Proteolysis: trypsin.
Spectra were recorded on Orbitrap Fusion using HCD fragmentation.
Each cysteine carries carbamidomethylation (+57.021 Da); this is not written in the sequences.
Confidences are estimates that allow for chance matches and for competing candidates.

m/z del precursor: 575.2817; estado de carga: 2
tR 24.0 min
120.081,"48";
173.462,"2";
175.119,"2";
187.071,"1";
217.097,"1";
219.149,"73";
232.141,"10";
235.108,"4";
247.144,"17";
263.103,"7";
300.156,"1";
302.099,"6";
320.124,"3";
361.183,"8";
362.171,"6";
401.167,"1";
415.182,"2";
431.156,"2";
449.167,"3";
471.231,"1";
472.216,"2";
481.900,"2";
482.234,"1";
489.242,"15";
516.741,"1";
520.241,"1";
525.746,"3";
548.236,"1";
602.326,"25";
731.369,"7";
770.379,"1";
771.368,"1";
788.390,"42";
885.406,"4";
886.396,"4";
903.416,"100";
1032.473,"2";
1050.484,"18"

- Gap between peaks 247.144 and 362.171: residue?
  Between the peaks lies a gap of 115.027, matching aspartate (D), for which the residue mass is 115.027.

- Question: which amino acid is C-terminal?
  Arginine, written R.

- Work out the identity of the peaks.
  {"120.081": "F immonium", "175.119": "y1", "187.071": "int GE", "219.149": "a2", "232.141": "y2", "235.108": "int FD-CO", "247.144": "b2", "263.103": "int FD", "300.156": "int GEL", "302.099": "int DGE", "320.124": "int FDG", "361.183": "y3", "362.171": "b3", "415.182": "int DGEL", "449.167": "int FDGE", "471.231": "y4-H2O", "472.216": "y4-NH3", "489.242": "y4", "516.741": "y9-H2O++", "520.241": "a5", "525.746": "y9++", "548.236": "b5", "602.326": "y5", "731.369": "y6", "770.379": "y7-H2O", "771.368": "b7-H2O", "788.390": "y7", "885.406": "y8-H2O", "886.396": "y8-NH3", "903.416": "y8", "1032.473": "y9-H2O", "1050.484": "y9"}

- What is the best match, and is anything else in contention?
  VFDGELQEGR (confidence 99%)